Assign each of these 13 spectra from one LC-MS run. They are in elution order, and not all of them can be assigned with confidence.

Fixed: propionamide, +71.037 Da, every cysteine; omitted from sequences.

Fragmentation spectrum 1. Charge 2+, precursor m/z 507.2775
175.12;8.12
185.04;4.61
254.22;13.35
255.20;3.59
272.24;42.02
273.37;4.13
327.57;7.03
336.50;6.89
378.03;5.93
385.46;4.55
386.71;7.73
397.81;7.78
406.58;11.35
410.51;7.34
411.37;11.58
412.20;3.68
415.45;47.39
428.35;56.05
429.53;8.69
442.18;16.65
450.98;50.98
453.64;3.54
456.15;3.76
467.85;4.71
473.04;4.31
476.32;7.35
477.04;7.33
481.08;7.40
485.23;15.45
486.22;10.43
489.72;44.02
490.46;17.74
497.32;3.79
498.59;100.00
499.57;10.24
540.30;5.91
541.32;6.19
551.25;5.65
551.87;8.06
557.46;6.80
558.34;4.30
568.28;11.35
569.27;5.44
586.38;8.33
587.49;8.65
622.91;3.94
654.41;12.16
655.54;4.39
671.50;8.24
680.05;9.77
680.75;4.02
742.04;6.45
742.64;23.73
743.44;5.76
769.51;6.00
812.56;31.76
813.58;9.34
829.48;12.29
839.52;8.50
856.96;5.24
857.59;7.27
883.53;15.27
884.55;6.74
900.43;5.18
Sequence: IAGTNERPR, near certain
Chemical formula: C41H72N16O14
Monoisotopic mass: 1012.5414 Da
Bond coverage: 7 of 8
Protein match: Large ribosomal subunit protein uL18 (rplR, A0A4P9C8C1)
Residues: 22-30
Ion assignments: y1 +R 175.12, y2 +P 272.24, y3 +R 428.35, y4 +E 557.46, y5 +N 671.50, y7 +GT 829.48, y7(2+) 415.45, y8 +A 900.43, y8(2+) 450.98, b6 586.38, b8 +RP 839.52, y2-H2O 254.22, y4-NH3 540.30, y5-NH3 654.41, y8-NH3 883.53, b6-H2O 568.28, y3-NH3 or b8-H2O(2+) 411.37, p-H2O(2+) 498.59, y3+i 429.53, y5-NH3+i 655.54, y8-NH3+i 884.55

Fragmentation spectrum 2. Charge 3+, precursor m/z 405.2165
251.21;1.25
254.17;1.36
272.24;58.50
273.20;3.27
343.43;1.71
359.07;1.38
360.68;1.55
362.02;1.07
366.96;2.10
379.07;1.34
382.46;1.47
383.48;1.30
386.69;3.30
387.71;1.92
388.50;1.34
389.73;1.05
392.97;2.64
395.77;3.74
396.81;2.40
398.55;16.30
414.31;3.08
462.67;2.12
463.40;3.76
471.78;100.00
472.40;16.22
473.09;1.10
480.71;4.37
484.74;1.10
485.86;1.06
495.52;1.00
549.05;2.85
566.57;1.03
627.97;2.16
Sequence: DAKPVMGKDPR, toss-up
Ion assignments: y2 +PR 272.24, b8(2+) 414.31, b9(2+) +D 471.78

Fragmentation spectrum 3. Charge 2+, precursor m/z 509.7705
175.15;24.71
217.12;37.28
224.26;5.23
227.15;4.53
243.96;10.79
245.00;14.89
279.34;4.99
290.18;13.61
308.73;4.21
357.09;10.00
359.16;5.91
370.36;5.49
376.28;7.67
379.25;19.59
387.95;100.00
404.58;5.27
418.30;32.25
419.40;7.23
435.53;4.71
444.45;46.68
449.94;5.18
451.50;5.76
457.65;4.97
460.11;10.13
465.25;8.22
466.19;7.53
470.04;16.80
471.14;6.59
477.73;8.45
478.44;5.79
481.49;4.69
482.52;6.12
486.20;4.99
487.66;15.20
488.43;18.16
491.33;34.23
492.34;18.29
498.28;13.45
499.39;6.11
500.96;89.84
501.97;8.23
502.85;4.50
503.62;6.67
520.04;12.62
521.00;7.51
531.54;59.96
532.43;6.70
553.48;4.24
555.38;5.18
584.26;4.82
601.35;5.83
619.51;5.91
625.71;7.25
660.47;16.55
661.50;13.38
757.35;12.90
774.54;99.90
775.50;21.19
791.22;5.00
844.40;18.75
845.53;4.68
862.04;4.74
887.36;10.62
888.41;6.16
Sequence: MLNEIKDR, near certain
Chemical formula: C42H75N13O14S
Monoisotopic mass: 1017.5277 Da
Bond coverage: 7 of 7
Protein match: Ribosome-recycling factor (frr, A0A2A5TA57)
Residues: 1-8
Ion assignments: y1 +R 175.15, y2 +D 290.18, y3 +K 418.30, y4 +I 531.54, y5 +E 660.47, y6 +N 774.54, y6(2+) 387.95, y7 +L 887.36, y7(2+) 444.45, b2 +ML 245.00, b3 +N 359.16, b4 +E 488.43, b5 +I 601.35, b7 +KD 844.40, y6-NH3 757.35, b2-H2O 227.15, b5-NH3 584.26, a2 217.12, p-H2O(2+) 500.96, y3+i 419.40, y4+i 532.43, y6+i 775.50, b7+i 845.53, y7+i 888.41

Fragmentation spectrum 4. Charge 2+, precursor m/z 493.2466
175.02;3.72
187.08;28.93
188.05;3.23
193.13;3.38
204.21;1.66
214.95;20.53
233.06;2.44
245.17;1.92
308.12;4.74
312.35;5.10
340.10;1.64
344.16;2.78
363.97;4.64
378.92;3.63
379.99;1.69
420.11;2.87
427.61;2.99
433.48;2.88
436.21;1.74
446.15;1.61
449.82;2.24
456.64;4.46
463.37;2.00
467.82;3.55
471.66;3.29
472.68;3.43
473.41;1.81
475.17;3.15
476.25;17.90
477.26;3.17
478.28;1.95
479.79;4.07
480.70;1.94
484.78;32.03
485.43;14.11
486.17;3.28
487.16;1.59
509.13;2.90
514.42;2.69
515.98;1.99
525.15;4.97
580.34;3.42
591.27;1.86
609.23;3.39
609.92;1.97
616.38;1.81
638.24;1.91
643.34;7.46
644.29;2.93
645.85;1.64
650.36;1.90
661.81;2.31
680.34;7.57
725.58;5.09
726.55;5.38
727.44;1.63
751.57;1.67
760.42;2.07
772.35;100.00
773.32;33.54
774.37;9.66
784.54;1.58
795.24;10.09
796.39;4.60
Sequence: MESLNVHR, very likely
Chemical formula: C40H68N14O13S
Monoisotopic mass: 984.4811 Da
Bond coverage: 2 of 7
Protein match: Phosphoenolpyruvate carboxykinase (CPZ25_016515, A0A4V1GMD0)
Residues: 1-8
Ion assignments: y1 +R 175.02, y2 +H 312.35, a2 233.06

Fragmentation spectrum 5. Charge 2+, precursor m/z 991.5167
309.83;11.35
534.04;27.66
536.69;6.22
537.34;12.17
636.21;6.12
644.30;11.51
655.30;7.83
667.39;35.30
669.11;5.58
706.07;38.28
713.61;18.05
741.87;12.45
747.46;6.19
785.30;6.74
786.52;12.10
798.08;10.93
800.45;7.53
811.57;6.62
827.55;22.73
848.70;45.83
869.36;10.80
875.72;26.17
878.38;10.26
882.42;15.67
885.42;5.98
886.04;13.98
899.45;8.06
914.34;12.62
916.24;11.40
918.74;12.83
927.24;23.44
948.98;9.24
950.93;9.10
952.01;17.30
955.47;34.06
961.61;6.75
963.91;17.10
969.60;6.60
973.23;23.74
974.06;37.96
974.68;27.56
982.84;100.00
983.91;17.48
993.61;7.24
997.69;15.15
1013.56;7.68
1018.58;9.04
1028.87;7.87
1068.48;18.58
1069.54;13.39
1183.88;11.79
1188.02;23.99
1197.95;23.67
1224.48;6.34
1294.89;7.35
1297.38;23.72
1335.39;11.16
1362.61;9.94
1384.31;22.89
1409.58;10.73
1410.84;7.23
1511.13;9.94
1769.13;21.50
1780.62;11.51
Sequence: TIAEGTPDEIKNNPDVIR, near certain
Chemical formula: C84H140N24O31
Monoisotopic mass: 1981.0116 Da
Bond coverage: 7 of 17
Protein match: ABC transporter ATP-binding protein (CPZ25_019055, A0A4P9CEI6)
Residues: 230-247
Ion assignments: y6 713.61, y7 +N 827.55, y8 +K 955.47, y9 +I 1068.48, y10 +E 1197.95, y12 +PD 1409.58, y13 +T 1511.13, b8 785.30, b9 +E 914.34, y11-H2O 1294.89, y16-H2O(2+) 875.72, p-H2O(2+) 982.84, y9+i 1069.54

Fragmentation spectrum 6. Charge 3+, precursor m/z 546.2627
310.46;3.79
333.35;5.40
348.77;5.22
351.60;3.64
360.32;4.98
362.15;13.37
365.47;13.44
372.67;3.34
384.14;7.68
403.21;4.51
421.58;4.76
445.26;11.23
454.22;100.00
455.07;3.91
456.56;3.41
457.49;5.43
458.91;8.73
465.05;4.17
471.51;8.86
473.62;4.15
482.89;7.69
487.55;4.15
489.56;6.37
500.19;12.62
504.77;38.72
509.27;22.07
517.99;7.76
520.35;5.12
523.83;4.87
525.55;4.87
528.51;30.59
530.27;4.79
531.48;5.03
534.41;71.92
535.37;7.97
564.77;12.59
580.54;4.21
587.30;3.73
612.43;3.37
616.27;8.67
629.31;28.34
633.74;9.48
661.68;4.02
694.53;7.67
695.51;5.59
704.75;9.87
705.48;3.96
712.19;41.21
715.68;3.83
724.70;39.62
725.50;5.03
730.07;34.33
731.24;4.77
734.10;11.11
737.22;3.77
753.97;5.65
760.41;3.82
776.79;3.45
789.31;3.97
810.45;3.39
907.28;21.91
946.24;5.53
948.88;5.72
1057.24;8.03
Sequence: VASIEETPDDAFSQK, near certain
Chemical formula: C70H109N17O28
Monoisotopic mass: 1635.7628 Da
Bond coverage: 9 of 14
Protein match: PTS glucose transporter subunit IIA (CPZ25_020425, A0A4P9CF28)
Residues: 605-619
Ion assignments: y3 +SQK 362.15, y4 +F 509.27, y8 907.28, y8(2+) 454.22, y9(2+) +T 504.77, y11(2+) +EE 633.74, y13(2+) +SI 734.10, b5 500.19, b6 +E 629.31, b7 +T 730.07, b7(2+) 365.47, b9(2+) +PD 471.51, b10 +D 1057.24, b11(2+) +A 564.77, y8-H2O(2+) 445.26, b7+i 731.24

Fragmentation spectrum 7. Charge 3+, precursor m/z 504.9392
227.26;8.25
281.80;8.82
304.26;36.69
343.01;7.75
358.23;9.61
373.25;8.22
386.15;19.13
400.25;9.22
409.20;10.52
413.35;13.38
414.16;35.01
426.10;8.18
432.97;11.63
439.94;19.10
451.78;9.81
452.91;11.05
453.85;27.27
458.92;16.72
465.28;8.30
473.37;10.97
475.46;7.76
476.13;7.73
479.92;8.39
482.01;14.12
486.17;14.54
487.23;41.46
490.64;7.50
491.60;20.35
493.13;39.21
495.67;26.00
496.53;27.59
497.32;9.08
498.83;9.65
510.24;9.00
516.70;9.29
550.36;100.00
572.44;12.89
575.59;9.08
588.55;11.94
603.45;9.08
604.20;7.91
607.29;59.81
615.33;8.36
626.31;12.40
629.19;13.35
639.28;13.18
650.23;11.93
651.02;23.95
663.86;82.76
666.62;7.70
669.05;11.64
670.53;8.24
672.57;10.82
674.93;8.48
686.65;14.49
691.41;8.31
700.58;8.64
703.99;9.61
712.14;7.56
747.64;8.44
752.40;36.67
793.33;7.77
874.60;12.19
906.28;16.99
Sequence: GENIPKPGIPESFK, very likely
Chemical formula: C69H109N17O21
Monoisotopic mass: 1511.7984 Da
Bond coverage: 6 of 13
Protein match: DNA-directed RNA polymerase subunit beta (rpoB, A0A4P9C8F8)
Residues: 1140-1153
Ion assignments: y4 510.24, y5 +P 607.29, y5(2+) 304.26, y8 +PGI 874.60, y10(2+) +PK 550.36, y12(2+) +NI 663.86, b4 414.16, b6 +PK 639.28, b8 +PG 793.33, b9(2+) +I 453.85

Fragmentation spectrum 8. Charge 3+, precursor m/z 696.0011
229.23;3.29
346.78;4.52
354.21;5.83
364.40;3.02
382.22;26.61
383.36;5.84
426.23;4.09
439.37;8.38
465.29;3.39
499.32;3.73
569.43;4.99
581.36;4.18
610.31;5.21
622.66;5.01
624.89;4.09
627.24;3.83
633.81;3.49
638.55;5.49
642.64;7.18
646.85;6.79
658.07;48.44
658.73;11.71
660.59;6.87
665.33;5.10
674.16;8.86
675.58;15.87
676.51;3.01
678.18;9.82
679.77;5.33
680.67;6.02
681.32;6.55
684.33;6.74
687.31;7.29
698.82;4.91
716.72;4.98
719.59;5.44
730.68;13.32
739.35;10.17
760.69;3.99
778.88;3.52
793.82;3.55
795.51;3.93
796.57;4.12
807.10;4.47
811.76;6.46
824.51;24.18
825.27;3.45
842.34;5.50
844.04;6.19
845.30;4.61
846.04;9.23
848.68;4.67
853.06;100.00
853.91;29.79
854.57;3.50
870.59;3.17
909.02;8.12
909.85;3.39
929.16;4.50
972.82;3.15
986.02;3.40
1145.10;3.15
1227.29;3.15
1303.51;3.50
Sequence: GGPGLGGIQPSQADYHMCVK, very likely
Chemical formula: C89H140N26O28S2
Monoisotopic mass: 2084.9772 Da
Bond coverage: 5 of 19
Protein match: 3-methyl-2-oxobutanoate dehydrogenase subunit VorB (CPZ25_019420, A0A4P9CEP2)
Residues: 107-126
Ion assignments: y11(2+) 675.58, y12(2+) +Q 739.35, y14(2+) +GI 824.51, y15(2+) +G 853.06, y18(3+) +PGL 658.07, b5 382.22, b6 +G 439.37, y12-H2O(2+) or y12-NH3(2+) 730.68, b5+i 383.36

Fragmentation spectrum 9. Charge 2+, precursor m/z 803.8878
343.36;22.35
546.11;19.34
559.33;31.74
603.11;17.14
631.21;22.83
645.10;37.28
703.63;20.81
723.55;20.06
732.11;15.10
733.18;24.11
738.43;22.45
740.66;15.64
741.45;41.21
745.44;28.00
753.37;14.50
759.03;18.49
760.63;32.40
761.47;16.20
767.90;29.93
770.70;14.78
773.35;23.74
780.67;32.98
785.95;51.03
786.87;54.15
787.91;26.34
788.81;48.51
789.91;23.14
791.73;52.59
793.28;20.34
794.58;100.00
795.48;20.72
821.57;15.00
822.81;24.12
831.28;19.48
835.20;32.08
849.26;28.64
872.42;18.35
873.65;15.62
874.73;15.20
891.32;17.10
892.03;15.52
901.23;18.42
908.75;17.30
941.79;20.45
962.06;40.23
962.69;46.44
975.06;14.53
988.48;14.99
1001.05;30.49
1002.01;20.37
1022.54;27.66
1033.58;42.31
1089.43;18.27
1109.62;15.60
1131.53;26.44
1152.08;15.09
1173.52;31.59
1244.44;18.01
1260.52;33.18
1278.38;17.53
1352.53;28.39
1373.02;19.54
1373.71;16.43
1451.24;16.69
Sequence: AIDDMVADGTAAEISK, near certain
Chemical formula: C66H111N17O27S
Monoisotopic mass: 1605.7556 Da
Bond coverage: 7 of 15
Protein match: Amino acid ABC transporter substrate-binding protein (CPZ25_014565, A0A4P9CA69)
Residues: 244-259
Ion assignments: y9 891.32, y10 +A 962.69, b5 546.11, b6 +V 645.10, b8 +AD 831.28, b12 1131.53, b13 +E 1260.52, b14 +I 1373.71, p-H2O(2+) 794.58

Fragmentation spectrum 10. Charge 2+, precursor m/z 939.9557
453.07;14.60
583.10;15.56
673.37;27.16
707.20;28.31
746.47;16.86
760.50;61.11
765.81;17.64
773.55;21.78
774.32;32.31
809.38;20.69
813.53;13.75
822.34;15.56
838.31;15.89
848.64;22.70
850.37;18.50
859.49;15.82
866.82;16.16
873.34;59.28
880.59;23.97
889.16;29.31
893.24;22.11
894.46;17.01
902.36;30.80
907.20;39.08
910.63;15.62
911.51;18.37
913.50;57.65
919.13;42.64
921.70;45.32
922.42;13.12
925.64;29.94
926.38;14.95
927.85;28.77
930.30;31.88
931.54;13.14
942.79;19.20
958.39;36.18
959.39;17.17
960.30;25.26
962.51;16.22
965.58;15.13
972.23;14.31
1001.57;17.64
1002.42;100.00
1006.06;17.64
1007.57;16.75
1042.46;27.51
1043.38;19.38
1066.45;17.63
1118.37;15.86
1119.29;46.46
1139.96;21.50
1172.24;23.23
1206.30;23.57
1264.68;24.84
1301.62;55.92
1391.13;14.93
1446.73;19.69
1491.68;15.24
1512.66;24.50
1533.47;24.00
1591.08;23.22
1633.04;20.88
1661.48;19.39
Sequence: YGDEIEGLEISNNVGAAK, near certain
Chemical formula: C80H127N21O31
Monoisotopic mass: 1877.9007 Da
Bond coverage: 8 of 17
Protein match: MacB protein (CPZ25_001400, A0A4P9C3R3)
Residues: 94-111
Ion assignments: y7 673.37, y8 +S 760.50, y9 +I 873.34, y10 +E 1002.42, y13 +EGL 1301.62, b6 707.20, b10 1119.29, b11 +S 1206.30, b14 +NNV 1533.47, b16 +GA 1661.48, b8-H2O 859.49

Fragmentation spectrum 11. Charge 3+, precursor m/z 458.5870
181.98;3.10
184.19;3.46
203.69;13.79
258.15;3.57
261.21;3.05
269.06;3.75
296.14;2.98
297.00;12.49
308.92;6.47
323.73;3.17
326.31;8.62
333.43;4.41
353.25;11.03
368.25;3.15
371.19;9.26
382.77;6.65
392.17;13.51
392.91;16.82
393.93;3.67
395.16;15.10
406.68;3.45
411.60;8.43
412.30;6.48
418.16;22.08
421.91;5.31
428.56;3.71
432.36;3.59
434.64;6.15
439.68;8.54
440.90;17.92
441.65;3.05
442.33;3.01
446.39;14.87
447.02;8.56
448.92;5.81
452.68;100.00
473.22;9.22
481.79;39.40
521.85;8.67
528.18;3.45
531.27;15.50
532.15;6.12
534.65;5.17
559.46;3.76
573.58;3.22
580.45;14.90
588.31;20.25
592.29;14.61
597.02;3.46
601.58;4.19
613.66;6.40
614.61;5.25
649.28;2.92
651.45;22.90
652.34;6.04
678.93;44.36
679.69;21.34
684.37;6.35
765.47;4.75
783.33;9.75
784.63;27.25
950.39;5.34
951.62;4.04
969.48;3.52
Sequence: QAIVQEIADKMK, near certain
Chemical formula: C59H104N16O19S
Monoisotopic mass: 1372.7384 Da
Bond coverage: 6 of 11
Protein match: Large ribosomal subunit protein uL10 (rplJ, A0A4P9CED3)
Residues: 8-19
Ion assignments: y3(2+) +KMK 203.69, y5 +AD 592.29, y5(2+) 297.00, y6(2+) +I 353.25, y8(2+) +QE 481.79, y9(2+) +V 531.27, y10(2+) +I 588.31, b4 412.30, b3-NH3 296.14, b4-NH3 395.16, b6-H2O(2+) 326.31, b7(2+) or y10(3+) 392.17, y7(2+) or b8-H2O(2+) 418.16, p-H2O(3+) 452.68

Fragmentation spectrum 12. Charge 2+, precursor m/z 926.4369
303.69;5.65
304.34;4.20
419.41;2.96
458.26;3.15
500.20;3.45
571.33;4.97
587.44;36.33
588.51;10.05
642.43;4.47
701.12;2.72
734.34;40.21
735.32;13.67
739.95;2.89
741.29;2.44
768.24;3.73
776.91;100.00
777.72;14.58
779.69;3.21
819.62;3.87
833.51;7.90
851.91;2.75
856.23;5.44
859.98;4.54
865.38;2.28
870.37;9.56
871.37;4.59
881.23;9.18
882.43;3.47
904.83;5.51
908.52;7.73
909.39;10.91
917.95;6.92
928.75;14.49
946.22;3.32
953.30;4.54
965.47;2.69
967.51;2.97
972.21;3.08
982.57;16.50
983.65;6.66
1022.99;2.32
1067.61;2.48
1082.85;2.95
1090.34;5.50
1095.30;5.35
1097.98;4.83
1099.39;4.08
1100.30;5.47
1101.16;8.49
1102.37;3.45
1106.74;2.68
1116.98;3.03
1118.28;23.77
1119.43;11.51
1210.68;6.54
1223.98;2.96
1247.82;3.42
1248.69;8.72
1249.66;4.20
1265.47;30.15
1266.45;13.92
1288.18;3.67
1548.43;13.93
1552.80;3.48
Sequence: GEIPNMDITFFPADER, near certain
Chemical formula: C82H122N20O27S
Monoisotopic mass: 1850.8509 Da
Bond coverage: 8 of 15
Protein match: adenosylhomocysteine nucleosidase (CPZ25_010860, A0A4V1GM25)
Residues: 109-124
Ion assignments: y5 587.44, y6 +F 734.34, y7 +F 881.23, y8 +T 982.57, y10 +DI 1210.68, y13 +PNM 1552.80, y13(2+) 776.91, y14(2+) +I 833.51, b8 870.37, b10 +TF 1118.28, b11 +F 1265.47, b14 +PAD 1548.43, y8-NH3 965.47, b9-H2O 953.30, b10-H2O 1100.30, b11-NH3 1248.69, y5+i 588.51, y6+i 735.32, b8+i 871.37, y8+i 983.65, b10+i 1119.43, b11-NH3+i 1249.66, b11+i 1266.45

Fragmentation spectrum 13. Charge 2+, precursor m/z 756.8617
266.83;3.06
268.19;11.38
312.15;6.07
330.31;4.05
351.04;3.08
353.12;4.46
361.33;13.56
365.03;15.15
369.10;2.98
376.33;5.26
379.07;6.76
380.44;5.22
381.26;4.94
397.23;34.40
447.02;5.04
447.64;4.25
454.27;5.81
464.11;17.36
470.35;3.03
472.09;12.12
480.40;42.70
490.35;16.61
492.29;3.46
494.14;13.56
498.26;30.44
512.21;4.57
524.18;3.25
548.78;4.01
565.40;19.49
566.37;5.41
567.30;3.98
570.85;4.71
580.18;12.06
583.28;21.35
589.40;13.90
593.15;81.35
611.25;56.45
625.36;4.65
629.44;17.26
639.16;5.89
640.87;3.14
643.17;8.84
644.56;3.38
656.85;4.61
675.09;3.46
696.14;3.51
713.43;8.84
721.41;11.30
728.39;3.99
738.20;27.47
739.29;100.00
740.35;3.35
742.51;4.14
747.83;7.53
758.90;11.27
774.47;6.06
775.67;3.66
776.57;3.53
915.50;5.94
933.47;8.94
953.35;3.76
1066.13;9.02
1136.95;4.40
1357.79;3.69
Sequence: [-17.0265]-QLQNIEEDIANSR, very likely
Chemical formula: C62H101N19O25
Monoisotopic mass: 1511.7216 Da
Bond coverage: 4 of 12
Protein match: LemA family protein (CPZ25_016500, A0A4P9CB78)
Residues: 123-135
Ion assignments: y4 447.02, y8 933.47, b3 +[-17.0265]-QLQ 353.12, b5 +NI 580.18, b8 +EED 953.35, p-H2O(2+) 747.83

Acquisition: The sample is from Eubacterium maltosivorans. Cells harvested at late exponential phase; in-stage-tip preparation with DTT reduction, acrylamide alkylation, on-tip trypsin digestion on C18 membranes; nanoLC-MS/MS on an LTQ-Orbitrap XL. enzyme=trypsin. Fragmentation used: CID. Expect fragment mass errors of up to 0.5 m/z.